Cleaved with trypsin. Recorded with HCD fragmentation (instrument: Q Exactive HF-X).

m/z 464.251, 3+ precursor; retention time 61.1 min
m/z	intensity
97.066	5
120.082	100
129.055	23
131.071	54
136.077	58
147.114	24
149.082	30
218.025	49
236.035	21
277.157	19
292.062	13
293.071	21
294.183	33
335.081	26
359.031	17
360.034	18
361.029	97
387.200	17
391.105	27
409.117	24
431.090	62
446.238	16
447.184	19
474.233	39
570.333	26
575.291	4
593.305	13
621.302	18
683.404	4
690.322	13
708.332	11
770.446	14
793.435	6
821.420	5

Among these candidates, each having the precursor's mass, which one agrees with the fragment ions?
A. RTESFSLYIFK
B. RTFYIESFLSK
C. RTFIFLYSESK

A

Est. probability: 0.99
Marked peaks:
mz,ion
120.082,F immonium
136.077,Y immonium
147.114,y1
277.157,y2-NH3
294.183,y2
387.200,b3
446.238,a4
474.233,b4
570.333,y4
593.305,a5
621.302,b5
690.322,b6-H2O
708.332,b6
770.446,y6
821.420,b7